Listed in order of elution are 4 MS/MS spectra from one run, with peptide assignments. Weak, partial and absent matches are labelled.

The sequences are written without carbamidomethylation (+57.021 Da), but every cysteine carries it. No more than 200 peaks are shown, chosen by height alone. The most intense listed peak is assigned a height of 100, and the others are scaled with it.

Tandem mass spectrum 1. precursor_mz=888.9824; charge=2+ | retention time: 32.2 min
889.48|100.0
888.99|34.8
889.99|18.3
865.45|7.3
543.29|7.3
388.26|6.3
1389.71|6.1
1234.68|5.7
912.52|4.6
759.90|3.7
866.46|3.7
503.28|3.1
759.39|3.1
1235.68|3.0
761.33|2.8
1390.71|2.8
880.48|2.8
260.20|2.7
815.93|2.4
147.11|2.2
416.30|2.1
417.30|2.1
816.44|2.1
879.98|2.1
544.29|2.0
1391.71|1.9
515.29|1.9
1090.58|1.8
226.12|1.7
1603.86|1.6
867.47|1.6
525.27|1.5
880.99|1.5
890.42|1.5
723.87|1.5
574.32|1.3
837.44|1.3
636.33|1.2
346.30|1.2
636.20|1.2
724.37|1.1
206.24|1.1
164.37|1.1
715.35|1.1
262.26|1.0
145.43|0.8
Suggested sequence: not identified

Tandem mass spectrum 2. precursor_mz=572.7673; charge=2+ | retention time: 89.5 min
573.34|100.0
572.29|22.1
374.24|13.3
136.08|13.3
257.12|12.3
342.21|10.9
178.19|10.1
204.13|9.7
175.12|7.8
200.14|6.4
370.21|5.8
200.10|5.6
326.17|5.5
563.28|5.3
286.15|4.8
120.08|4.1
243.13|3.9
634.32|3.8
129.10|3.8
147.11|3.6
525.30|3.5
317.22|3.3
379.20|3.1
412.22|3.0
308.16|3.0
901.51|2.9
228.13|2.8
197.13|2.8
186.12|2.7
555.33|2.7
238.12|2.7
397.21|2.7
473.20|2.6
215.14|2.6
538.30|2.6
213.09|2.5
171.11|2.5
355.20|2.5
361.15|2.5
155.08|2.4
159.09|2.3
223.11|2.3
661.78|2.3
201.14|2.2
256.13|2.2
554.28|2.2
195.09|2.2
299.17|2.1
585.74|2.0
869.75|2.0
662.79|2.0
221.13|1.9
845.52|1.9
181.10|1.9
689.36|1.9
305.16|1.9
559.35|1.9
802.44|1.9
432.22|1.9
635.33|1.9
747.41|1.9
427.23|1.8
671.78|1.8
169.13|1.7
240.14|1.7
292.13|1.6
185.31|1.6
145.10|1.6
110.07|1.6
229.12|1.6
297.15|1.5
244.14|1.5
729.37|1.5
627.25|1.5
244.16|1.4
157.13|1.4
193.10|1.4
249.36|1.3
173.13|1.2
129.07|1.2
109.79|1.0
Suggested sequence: no confident match

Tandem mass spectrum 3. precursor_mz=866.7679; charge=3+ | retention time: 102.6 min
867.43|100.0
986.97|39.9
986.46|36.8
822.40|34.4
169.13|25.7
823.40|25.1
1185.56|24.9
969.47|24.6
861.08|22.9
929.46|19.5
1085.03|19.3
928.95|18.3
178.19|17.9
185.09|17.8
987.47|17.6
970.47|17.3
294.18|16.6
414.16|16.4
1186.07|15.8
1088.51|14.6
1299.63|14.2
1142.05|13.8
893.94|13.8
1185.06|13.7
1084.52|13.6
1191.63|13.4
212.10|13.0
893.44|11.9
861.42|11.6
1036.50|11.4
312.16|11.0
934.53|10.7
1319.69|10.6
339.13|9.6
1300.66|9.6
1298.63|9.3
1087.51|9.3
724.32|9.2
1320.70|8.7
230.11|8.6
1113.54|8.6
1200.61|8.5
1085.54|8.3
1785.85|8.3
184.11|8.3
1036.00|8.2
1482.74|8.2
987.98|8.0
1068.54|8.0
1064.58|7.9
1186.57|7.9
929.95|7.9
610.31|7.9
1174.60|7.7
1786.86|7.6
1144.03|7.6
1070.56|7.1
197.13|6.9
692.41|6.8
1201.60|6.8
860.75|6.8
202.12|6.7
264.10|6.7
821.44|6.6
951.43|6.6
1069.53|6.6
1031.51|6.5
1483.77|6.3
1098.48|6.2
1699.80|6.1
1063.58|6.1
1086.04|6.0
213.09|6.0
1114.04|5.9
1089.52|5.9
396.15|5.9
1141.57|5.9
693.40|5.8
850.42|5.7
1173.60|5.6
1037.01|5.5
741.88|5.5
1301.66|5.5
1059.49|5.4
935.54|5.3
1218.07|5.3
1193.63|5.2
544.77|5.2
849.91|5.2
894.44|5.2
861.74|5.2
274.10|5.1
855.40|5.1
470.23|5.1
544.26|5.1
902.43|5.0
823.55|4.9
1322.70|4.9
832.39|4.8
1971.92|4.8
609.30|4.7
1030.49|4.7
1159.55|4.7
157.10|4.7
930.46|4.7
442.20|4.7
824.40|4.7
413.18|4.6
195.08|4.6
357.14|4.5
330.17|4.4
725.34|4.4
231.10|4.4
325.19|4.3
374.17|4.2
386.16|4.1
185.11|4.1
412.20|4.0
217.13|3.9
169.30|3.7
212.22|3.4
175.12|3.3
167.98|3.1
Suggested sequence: unassigned

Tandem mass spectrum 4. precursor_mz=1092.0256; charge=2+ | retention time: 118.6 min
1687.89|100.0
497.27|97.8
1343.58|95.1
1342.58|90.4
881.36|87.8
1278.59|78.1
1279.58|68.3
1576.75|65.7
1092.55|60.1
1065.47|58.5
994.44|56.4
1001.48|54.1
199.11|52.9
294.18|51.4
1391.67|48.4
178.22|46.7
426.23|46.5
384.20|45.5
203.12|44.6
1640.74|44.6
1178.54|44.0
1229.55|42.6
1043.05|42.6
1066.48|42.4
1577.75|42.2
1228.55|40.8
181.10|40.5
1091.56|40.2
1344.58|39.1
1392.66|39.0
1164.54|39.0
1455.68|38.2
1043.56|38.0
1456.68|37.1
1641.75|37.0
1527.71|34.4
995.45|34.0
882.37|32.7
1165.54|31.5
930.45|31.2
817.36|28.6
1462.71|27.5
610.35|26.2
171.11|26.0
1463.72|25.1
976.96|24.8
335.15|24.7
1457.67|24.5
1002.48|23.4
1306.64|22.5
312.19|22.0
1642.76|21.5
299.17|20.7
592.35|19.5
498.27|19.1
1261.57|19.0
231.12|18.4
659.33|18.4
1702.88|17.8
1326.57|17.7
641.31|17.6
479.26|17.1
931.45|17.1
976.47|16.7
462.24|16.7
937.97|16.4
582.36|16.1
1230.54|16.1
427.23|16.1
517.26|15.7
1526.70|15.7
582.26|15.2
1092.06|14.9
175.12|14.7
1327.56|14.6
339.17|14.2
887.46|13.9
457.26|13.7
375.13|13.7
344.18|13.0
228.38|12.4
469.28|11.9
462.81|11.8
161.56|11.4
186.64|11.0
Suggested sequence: no reliable match

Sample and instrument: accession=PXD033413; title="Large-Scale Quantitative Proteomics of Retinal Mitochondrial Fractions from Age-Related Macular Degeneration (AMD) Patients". Taxon: Homo sapiens. Conditions of this sample: material: retinal pigment epithelium, organelle-enriched fraction; clinical group: no AMD (Minnesota Grading System stage 1). Proteins were proteolysed with trypsin. These spectra were measured on Orbitrap Fusion Lumos.